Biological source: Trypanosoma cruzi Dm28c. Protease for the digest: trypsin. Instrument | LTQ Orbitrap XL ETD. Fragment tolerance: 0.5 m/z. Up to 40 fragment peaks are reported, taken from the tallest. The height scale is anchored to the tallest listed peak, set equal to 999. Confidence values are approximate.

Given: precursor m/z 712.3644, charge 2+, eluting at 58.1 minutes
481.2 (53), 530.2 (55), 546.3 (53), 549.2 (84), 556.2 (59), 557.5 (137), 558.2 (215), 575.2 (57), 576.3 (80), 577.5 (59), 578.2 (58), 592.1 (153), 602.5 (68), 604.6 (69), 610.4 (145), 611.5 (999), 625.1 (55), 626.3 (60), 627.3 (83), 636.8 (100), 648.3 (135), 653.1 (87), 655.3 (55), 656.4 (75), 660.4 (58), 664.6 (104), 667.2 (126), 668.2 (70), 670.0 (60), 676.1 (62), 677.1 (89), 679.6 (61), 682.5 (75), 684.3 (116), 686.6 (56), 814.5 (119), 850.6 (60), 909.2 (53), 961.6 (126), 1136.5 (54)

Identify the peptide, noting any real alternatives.
1. SDPYFQELGVLR (confidence 99%)

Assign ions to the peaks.
557.5 y5, 610.4 b5, 611.5 y10^2, 686.6 y6, 814.5 y7, 961.6 y8, 1136.5 b10